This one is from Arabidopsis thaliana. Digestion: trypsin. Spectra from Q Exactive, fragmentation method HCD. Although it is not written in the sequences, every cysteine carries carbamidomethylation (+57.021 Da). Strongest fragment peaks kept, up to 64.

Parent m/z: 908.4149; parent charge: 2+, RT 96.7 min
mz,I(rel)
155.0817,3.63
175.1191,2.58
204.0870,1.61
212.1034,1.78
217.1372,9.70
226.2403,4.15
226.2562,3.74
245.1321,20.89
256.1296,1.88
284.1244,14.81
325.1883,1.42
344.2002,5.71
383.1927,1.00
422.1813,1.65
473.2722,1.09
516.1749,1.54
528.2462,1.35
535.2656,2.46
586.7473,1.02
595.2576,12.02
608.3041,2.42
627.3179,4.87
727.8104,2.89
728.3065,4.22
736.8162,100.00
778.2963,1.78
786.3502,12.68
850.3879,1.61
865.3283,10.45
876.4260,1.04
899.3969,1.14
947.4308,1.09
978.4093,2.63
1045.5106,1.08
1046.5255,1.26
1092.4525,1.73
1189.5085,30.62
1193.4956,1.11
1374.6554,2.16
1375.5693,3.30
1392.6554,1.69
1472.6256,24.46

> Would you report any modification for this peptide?
Yes, it is modified: phosphorylation on Y11.

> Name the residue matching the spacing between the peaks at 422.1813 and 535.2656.
The peaks are 113.0843 apart, matching leucine or isoleucine (L/I) with residue mass 113.0841.

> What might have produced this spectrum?
MLVPGEPNISY(ph)ICSR
Assignment confidence: 0.95

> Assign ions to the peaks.
ion	m/z
int PG	155.0817
y1	175.1191
int PN	212.1034
a2	217.1372
b2	245.1321
int PGE	284.1244
int PNI	325.1883
b3	344.2002
int VPGE	383.1927
y3	422.1813
y4	535.2656
y9-NH3²⁺	586.7473
y9²⁺	595.2576
int PGEPNI	608.3041
b6	627.3179
y12-H2O²⁺	727.8104
y12-NH3²⁺	728.3065
y12²⁺	736.8162
y5	778.2963
y13²⁺	786.3502
y6	865.3283
y7	978.4093
y8	1092.4525
y9	1189.5085
y11	1375.5693
y12	1472.6256

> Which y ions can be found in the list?
y1, y3, y4, y5, y6, y7, y8, y9, y11, y12 and y13.

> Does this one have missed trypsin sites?
Zero missed sites.

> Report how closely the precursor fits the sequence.
Error +3.1 ppm vs. calculated m/z 908.4121.

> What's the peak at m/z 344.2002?
mz=344.2002; ion=b3; description=the first 3 residues (MLV), charge 1+